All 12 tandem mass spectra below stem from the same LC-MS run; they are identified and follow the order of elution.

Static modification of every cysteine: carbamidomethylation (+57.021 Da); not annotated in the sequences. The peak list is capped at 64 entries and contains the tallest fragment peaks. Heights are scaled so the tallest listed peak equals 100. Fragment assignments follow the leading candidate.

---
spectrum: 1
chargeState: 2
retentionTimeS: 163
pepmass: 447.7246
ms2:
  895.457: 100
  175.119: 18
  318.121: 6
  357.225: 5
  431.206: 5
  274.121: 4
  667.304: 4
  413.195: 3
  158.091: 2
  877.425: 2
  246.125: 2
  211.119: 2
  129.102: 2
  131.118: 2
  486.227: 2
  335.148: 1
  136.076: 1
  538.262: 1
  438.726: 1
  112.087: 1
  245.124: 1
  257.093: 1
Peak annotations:
ion	m/z
y1 +R	175.119
y4 +EFS	538.262
y5 +E	667.304
b4	486.227
y1-NH3	158.091
y2-NH3	245.124
b2-NH3	211.119
p-H2O++	438.726
R-NH3 immonium	112.087
Ranking:
1. AREEFSR (confidence 90%)
2. AREEYAR (confidence 5%)
More than one peptide fits the precursor and some of the fragments.
Formula: C37H59N13O13
Measured neutral mass: 893.435 Da
Residues the ladder does not order: A1-R2, F5-S6

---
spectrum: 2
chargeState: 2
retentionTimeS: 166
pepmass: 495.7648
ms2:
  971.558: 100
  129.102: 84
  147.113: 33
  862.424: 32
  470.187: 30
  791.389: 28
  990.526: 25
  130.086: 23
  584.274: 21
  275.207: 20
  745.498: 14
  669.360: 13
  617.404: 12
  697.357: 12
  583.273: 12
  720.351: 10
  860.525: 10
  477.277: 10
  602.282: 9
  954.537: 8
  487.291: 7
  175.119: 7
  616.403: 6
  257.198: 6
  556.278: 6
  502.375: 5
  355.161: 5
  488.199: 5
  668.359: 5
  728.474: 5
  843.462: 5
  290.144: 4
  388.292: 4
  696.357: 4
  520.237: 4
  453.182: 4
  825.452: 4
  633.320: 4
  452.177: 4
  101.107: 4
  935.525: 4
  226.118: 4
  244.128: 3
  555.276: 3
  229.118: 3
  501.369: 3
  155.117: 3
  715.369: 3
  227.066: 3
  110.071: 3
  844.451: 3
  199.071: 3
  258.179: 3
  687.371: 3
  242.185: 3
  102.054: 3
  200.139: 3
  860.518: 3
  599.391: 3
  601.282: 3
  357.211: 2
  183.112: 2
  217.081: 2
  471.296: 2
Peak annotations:
ion	m/z
y1 +R	175.119
y2 +D	290.144
y4 +TE	520.237
y5 +L	633.320
y6 +S	720.351
y7 +A	791.389
y8 +A	862.424
b2 +KA	200.139
b5 +ASL	471.296
b2-NH3	183.112
a1	101.107
p	990.526
E immonium	102.054
Ranking:
1. KAASLTEDR (confidence 90%)
Formula: C40H71N13O16
Measured neutral mass: 989.515 Da
Residues the ladder does not order: T6-E7

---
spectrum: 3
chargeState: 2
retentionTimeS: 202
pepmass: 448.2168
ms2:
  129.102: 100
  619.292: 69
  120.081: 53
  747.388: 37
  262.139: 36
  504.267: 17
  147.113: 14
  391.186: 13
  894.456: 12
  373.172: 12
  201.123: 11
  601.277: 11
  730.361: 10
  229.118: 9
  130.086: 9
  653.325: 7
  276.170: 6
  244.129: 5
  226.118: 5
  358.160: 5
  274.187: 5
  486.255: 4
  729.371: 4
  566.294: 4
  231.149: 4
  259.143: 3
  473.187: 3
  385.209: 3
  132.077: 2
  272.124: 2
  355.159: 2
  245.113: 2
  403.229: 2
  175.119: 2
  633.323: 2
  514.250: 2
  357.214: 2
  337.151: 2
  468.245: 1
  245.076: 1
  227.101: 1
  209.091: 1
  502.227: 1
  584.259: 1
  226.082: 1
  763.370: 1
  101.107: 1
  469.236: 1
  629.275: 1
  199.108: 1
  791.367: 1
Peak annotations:
ion	m/z
y1 +R	175.119
y2 +V	274.187
y3 +E	403.229
y4 +Y	566.294
y5 +S	653.325
y6-H2O	763.370
b2-NH3	226.082
Ranking:
1. NQSYEVR (confidence 90%)
Formula: C37H58N12O14
Measured neutral mass: 894.419 Da
Residues the ladder does not order: N1-Q2

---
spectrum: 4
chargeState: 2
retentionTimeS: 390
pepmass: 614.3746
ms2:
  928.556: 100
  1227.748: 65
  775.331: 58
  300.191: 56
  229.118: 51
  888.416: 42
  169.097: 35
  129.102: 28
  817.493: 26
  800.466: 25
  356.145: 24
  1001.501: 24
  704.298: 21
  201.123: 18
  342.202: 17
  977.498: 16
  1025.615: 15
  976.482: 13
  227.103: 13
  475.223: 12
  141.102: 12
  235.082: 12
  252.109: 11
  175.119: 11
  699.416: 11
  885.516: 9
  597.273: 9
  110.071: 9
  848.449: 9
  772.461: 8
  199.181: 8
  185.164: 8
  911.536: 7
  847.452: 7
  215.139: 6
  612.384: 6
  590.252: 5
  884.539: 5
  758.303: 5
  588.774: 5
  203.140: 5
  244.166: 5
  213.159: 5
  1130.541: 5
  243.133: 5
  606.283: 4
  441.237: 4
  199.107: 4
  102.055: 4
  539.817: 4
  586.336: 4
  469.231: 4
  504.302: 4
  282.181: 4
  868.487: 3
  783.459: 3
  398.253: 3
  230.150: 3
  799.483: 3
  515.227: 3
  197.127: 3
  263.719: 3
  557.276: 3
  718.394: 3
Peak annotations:
ion	m/z
y2 +AL	203.140
y3 +P	300.191
b4	398.253
b6 +LT	612.384
b7 +S	699.416
b8 +T	800.466
b9 +K	928.556
b10 +P	1025.615
y3-H2O	282.181
b9-NH3	911.536
b10-H2O++	504.302
p	1227.748
Ranking:
1. RAVALTSTKPAL (confidence 98%)
Formula: C54H98N16O16
Measured neutral mass: 1226.735 Da
Residues the ladder does not order: R1-A4, L5-T6, A11-L12

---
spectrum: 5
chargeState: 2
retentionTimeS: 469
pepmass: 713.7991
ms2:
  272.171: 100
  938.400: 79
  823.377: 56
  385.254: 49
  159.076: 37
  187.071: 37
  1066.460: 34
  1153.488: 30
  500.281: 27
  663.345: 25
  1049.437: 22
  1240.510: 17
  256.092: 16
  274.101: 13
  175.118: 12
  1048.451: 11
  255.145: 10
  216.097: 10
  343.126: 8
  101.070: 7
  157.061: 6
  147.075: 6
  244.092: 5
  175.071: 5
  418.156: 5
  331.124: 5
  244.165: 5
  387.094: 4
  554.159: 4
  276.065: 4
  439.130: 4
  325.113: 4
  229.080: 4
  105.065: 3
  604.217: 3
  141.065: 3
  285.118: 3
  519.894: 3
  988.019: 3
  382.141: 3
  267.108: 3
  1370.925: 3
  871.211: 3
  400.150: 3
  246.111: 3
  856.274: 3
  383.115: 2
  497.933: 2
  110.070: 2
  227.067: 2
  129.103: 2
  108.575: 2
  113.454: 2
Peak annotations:
ion	m/z
y1 +R	175.118
y2 +P	272.171
y3 +I	385.254
y4 +D	500.281
y5 +Y	663.345
y6 +C	823.377
y7 +D	938.400
y8 +Q	1066.460
y9 +S	1153.488
y10 +S	1240.510
b2 +DA	187.071
b3 +S	274.101
b6 +SQD	604.217
y2-NH3	255.145
y8-H2O	1048.451
y8-NH3	1049.437
b3-H2O	256.092
b4-H2O	343.126
a2	159.076
a3	246.111
internal-SS-CO	147.075
internal-SS-H2O	157.061
internal-SS	175.071
internal-SQ	216.097
internal-QD	244.092
internal-DC	276.065
internal-SQD	331.124
internal-SSQD	418.156
internal-DCY	439.130
Q immonium	101.070
Ranking:
1. DASSQDCYDIPR (confidence 99%)
Formula: C57H87N17O24S
Measured neutral mass: 1425.584 Da
Residues the ladder does not order: D1-A2

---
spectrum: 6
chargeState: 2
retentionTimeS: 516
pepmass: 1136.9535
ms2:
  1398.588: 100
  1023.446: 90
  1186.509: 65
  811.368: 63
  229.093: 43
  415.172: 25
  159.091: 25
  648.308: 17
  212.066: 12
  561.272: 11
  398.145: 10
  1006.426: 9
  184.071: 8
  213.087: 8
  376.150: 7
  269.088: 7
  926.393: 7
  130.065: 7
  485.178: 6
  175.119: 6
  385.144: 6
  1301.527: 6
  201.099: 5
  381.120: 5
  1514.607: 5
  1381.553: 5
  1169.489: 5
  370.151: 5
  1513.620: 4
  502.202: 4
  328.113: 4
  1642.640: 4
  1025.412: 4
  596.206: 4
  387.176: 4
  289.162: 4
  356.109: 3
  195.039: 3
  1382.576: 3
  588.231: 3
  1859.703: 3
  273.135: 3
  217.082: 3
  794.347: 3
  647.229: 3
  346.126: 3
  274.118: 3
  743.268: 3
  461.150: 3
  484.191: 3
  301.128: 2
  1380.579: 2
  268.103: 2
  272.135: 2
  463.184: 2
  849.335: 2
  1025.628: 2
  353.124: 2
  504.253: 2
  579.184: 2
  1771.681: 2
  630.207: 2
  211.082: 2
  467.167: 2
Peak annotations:
ion	m/z
y1 +R	175.119
y2 +N	289.162
y4 +SQ	504.253
y5 +G	561.272
y6 +S	648.308
y7 +Y	811.368
y8 +D	926.393
y9 +P	1023.446
y10 +Y	1186.509
y11 +D	1301.527
y12 +P	1398.588
y13 +D	1513.620
y14 +E	1642.640
y15 +E	1771.681
b2 +NN	229.093
b3 +W	415.172
b4 +S	502.202
y2-NH3	272.135
y7-NH3	794.347
y9-NH3	1006.426
y10-NH3	1169.489
y12-H2O	1380.579
y12-NH3	1381.553
b2-H2O	211.082
b2-NH3	212.066
b3-NH3	398.145
b4-H2O	484.191
b4-NH3	485.178
b6-NH3	743.268
a2	201.099
a3	387.176
internal-DP	213.087
internal-SE	217.082
internal-NW-CO	273.135
internal-WS	274.118
internal-NW	301.128
internal-DPD	328.113
internal-SEE	346.126
internal-PDY	376.150
internal-SEED	461.150
internal-PDYS	463.184
internal-PDYPD	588.231
W immonium	159.091
Ranking:
1. NNWSEEDPDYPDYSGSQNR (confidence 99%)
Formula: C95H129N27O39
Measured neutral mass: 2271.892 Da
Residues the ladder does not order: S16-Q17

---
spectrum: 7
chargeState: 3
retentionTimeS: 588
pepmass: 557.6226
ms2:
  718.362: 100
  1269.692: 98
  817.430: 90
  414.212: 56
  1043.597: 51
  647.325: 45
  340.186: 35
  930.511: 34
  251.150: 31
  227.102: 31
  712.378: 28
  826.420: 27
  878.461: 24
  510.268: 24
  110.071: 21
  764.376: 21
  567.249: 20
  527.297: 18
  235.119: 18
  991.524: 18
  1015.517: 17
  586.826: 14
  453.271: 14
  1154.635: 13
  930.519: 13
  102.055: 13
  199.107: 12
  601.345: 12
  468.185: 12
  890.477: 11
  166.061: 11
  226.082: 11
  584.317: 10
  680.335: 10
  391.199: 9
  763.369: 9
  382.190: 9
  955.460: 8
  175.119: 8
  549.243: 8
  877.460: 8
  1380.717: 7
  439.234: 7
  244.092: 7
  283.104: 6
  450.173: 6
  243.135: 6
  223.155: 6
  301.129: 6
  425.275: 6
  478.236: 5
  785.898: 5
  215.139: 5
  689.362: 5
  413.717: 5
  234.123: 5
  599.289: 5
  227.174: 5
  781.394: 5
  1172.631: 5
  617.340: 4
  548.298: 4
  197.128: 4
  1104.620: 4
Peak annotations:
ion	m/z
y8	890.477
y9 +T	991.524
y10 +I	1104.620
b4	468.185
b5 +V	567.249
b6 +I	680.335
b7 +T	781.394
b7++	391.199
b4-H2O	450.173
b4-NH3++	226.082
b5-H2O	549.243
b7-H2O	763.369
b7-H2O++	382.190
H immonium	110.071
Ranking:
1. HDNTVITAVNNMTLK (confidence 90%)
Formula: C70H119N21O24S
Measured neutral mass: 1669.846 Da
Residues the ladder does not order: H1-T4, A8-K15

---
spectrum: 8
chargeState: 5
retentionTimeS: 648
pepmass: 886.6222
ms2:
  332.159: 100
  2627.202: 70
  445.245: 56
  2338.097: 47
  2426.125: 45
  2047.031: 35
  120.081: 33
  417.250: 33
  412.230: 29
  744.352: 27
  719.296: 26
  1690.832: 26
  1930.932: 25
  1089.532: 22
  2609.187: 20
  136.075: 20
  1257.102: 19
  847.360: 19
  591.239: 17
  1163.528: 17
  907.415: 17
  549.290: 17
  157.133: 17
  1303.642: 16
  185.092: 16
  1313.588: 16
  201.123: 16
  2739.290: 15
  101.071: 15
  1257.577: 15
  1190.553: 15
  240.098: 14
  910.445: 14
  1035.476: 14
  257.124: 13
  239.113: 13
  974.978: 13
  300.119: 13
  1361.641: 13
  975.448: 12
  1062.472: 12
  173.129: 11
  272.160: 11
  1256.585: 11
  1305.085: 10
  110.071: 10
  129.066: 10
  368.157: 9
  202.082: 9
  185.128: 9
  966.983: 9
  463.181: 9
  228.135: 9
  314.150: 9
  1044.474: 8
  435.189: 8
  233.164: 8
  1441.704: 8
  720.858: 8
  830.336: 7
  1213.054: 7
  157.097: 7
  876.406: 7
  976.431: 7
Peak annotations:
ion	m/z
y3 +HQK	412.230
y4 +H	549.290
y9	1190.553
y10 +L	1303.642
y11++ +H	720.858
y14++ +EHL	910.445
y16 +VQ	2047.031
y17++ +M	1089.532
y18 +C	2338.097
y19++ +S	1213.054
y20++ +S	1256.585
y21++ +N	1313.588
b2 +SP	185.092
b3 +F	332.159
b4 +I	445.245
b7 +PSD	744.352
b8 +Y	907.415
b9 +Q	1035.476
b10 +Q	1163.528
b15	1690.832
b24	2739.290
y15-NH3	1930.932
y21-NH3	2609.187
y21-NH3++	1305.085
y22-NH3++	1361.641
b3-H2O	314.150
a2	157.097
a4	417.250
internal-LA-CO	157.133
internal-SL-CO	173.129
internal-LA	185.128
internal-SL	201.123
internal-NS	202.082
internal-LN	228.135
internal-QQ	257.124
internal-SLA	272.160
internal-PSD	300.119
internal-PSDY	463.181
internal-PSDYQ	591.239
internal-PSDYQQ	719.296
Q immonium	101.071
H immonium	110.071
F immonium	120.081
Y immonium	136.075
Ranking:
1. SPFIPSDYQQQQSLALNSSCMVQEHLHLEQQQQHHQK (confidence 99%)
Formula: C189H290N58O62S2
Measured neutral mass: 4428.075 Da
Residues the ladder does not order: S1-P2, P5-D7, Q11-A15, V22-Q23, H25-L26, E29-Q33, H35-K37

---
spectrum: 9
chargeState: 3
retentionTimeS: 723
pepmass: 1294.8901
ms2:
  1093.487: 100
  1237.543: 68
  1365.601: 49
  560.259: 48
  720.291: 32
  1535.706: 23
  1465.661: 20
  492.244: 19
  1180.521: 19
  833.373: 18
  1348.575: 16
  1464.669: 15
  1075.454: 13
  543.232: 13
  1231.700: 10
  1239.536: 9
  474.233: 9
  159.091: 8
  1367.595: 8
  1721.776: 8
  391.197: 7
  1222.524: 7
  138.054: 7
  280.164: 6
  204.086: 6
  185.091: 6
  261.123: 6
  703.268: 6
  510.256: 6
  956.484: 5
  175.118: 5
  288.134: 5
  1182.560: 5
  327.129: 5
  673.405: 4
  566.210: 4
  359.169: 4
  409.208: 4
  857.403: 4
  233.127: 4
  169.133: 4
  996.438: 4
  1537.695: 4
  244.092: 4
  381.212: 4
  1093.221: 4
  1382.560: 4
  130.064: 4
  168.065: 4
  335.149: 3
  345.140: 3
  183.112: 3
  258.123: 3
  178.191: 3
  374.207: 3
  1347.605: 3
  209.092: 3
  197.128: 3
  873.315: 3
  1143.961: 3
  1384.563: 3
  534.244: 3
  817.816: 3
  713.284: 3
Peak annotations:
ion	m/z
y1 +R	175.118
y2 +C	335.149
y4 +PQ	560.259
y5 +C	720.291
y6 +L	833.373
y7 +Y	996.438
y9 +SP	1180.521
y10 +G	1237.543
y11 +Q	1365.601
y12 +V	1464.669
y13 +A	1535.706
y14 +W	1721.776
y4-NH3	543.232
y5-NH3	703.268
y11-NH3	1348.575
b2-H2O	209.092
b4-H2O	409.208
b5-H2O	510.256
b10-H2O	1075.454
b11-H2O	1222.524
b12-H2O	1382.560
internal-PV-CO	169.133
internal-SP	185.091
internal-PV	197.128
internal-PY-CO	233.127
internal-NE	244.092
internal-WA	258.123
internal-PY	261.123
internal-TW	288.134
internal-NET-H2O	327.129
internal-NET	345.140
internal-TWA	359.169
internal-PYL	374.207
internal-PCGHN	566.210
internal-PCGHNF	713.284
W immonium	159.091
y12 isotope	1465.661
Ranking:
1. EPVTTPCGHNFCGSCLNETWAVQGSPYLCPQCR (confidence 90%)
Formula: C163H244N48O53S5
Measured neutral mass: 3881.648 Da
Residues the ladder does not order: E1-T19, S25-P26, P30-Q31

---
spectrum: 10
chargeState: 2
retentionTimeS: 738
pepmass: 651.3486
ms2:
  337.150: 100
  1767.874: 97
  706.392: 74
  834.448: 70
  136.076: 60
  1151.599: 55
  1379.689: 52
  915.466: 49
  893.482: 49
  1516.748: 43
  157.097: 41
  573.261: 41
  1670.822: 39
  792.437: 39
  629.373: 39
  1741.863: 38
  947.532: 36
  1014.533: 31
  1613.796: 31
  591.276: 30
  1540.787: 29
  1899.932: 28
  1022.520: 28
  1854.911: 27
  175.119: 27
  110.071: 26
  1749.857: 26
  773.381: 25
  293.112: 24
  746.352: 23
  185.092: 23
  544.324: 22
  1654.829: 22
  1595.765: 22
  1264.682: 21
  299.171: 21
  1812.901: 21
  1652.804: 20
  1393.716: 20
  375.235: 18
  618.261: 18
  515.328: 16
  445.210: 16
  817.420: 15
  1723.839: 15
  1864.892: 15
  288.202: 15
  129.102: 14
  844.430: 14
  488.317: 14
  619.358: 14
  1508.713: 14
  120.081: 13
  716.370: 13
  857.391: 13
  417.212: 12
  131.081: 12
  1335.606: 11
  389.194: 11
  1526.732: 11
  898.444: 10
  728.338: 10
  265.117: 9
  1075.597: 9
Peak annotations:
ion	m/z
y1 +R	175.119
y2 +L	288.202
y3 +S	375.235
y4 +L	488.317
y5 +M	619.358
y6 +S	706.392
y7 +Q	834.448
y8 +L	947.532
y9 +Q	1075.597
y7-NH3	817.420
b3-H2O	337.150
Ranking:
1. EPQLQSMLSLR (confidence 99%)
Formula: C55H96N16O18S
Measured neutral mass: 1300.683 Da
Residues the ladder does not order: E1-P2

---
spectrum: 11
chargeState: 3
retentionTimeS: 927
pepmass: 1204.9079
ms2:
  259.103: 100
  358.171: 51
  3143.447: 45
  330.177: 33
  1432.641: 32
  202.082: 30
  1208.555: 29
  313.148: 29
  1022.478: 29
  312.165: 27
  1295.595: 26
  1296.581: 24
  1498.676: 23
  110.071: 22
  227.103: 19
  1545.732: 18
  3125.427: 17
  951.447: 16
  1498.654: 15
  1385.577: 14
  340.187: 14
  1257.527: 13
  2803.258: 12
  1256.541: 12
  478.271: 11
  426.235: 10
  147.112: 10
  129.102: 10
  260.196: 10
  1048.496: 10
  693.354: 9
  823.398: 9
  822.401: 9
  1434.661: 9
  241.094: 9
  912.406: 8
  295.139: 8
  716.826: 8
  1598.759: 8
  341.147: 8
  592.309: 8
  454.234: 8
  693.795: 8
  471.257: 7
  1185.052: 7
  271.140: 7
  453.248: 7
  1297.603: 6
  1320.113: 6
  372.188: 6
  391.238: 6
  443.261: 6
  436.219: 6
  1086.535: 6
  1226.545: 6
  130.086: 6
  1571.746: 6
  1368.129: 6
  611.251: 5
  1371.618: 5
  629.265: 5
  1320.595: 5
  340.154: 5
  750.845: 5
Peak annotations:
ion	m/z
y1 +K	147.112
y2 +L	260.196
y3 +M	391.238
y4 +S	478.271
y5 +N	592.309
y6 +T	693.354
y7 +E	822.401
y8 +E	951.447
y9 +A	1022.478
y10 +W	1208.555
y11 +S	1295.595
y12 +H	1432.641
y12++	716.826
y13 +L	1545.732
y24	2803.258
y27++ +PEL	1571.746
b2 +SN	202.082
b3 +G	259.103
b4 +V	358.171
b5 +L	471.257
y1-H2O	129.102
y1-NH3	130.086
y23-NH3++	1320.113
y27-NH3	3125.427
b3-H2O	241.094
b4-NH3	341.147
b5-H2O	453.248
b5-NH3	454.234
a4	330.177
a5	443.261
internal-PE	227.103
internal-NGV	271.140
internal-LPE	340.187
H immonium	110.071
y7 isotope	823.398
Ranking:
1. SNGVLPELFQCHGTADELVLHSWAEETNSMLK (confidence 99%)
Formula: C157H242N42O52S2
Measured neutral mass: 3611.702 Da
Residues the ladder does not order: S1-N2, P6-L8, F9-V19

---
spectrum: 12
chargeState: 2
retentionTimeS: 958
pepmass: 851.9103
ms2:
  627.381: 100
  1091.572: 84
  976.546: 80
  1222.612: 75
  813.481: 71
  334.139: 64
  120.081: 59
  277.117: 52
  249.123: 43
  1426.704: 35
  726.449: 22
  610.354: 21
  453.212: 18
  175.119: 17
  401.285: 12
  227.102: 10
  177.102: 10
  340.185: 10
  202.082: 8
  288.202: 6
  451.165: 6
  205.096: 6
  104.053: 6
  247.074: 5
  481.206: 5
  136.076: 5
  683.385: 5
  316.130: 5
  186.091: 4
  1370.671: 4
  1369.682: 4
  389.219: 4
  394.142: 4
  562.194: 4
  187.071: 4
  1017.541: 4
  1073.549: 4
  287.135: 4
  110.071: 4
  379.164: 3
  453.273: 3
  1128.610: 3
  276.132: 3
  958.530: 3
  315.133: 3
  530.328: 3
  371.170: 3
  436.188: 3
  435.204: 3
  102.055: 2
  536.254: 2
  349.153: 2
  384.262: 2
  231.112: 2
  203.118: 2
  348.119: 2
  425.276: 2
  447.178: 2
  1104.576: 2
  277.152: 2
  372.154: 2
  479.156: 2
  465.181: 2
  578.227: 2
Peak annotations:
ion	m/z
y1 +R	175.119
y2 +L	288.202
y3 +I	401.285
y4 +E	530.328
y5 +P	627.381
y6 +V	726.449
y7 +S	813.481
y8 +Y	976.546
y9 +D	1091.572
y10 +M	1222.612
y11 +F	1369.682
y12 +G	1426.704
b2 +FE	277.117
b3 +G	334.139
b4 +F	481.206
y3-NH3	384.262
y5-NH3	610.354
y8-H2O	958.530
b3-H2O	316.130
a2	249.123
a4	453.212
internal-GF-CO	177.102
internal-EG	187.071
internal-GF	205.096
internal-PE	227.102
internal-MD	247.074
internal-PEI	340.185
internal-FMD	394.142
internal-GFMD	451.165
internal-PEIL	453.273
internal-EGFM	465.181
E immonium	102.055
M immonium	104.053
F immonium	120.081
Y immonium	136.076
Ranking:
1. FEGFMDYSVPEILR (confidence 99%)
Formula: C79H115N17O23S
Measured neutral mass: 1701.806 Da
Residues the ladder does not order: F1-E2

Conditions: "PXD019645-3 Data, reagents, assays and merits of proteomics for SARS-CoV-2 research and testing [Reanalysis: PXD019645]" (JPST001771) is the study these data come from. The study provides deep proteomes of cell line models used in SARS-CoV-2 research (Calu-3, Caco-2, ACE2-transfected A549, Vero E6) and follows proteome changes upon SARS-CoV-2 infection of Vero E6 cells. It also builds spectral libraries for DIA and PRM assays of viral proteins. Sample conditions: material: cells. Proteins were subjected to digestion with trypsin. Which instrument? Orbitrap Fusion Lumos.